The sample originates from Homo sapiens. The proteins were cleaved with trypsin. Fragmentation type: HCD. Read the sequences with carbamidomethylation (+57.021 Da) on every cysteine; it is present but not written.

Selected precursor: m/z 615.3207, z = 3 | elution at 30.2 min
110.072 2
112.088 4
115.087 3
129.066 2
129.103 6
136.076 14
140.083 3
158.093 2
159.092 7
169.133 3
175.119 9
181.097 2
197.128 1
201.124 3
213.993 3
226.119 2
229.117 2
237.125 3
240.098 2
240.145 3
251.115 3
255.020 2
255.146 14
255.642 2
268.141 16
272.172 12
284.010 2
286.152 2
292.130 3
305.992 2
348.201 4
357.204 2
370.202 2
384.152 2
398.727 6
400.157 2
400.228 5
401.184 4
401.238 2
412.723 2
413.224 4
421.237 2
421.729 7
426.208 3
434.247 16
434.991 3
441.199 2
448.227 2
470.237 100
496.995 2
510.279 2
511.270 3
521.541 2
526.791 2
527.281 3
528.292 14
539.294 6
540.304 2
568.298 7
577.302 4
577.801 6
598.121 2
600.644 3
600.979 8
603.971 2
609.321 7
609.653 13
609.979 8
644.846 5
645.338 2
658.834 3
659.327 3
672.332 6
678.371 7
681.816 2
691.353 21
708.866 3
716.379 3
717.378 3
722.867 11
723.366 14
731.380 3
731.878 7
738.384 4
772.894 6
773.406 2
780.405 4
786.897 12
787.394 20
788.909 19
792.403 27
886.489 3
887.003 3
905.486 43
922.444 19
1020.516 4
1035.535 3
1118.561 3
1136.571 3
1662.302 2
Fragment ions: y_1 at 175.119, y_2 at 272.172, y_3 at 400.228, y_4 at 528.292, y_5 at 691.353, y_6 at 792.403, y_7 at 905.486, y_8 at 1020.516, y_12 2+ at 738.384, y_13 2+ at 788.909, b_2 at 268.141, b_4 at 426.208, b_5 at 539.294, b_6 2+ at 348.201, b_7 2+ at 412.723, b_8 2+ at 470.237, b_10 2+ at 577.302, b_11 2+ at 658.834, b_12 2+ at 722.867, b_13 2+ at 786.897, y_1-NH3 at 158.093, y_2-NH3 at 255.146, y_4-H2O at 510.279, b_2-NH3 at 251.115, b_6-NH3 at 678.371, b_8-NH3 at 922.444, b_10-NH3 at 1136.571, b_10-H2O 2+ at 568.298, a_2 at 240.145, precursor-H2O 3+ at 609.321, int. DI-CO at 201.124, int. QP at 226.119, int. DI at 229.117, int. RE at 286.152, int. YQ at 292.130, imm R-NH3 at 112.088, imm Y at 136.076, precursor-H2O 3+ iso1 at 609.653, b_12 2+ iso1 at 723.366, b_13 2+ iso1 at 787.394
Peptide candidates:
1) (pyro)-QRTGIREDITYQQPR, 99%
Modified residues: cyclisation to pyroglutamate on the N-terminus
Molecular formula: C78H126N26O26
Error: +3.6 ppm
Intensity explained: 69%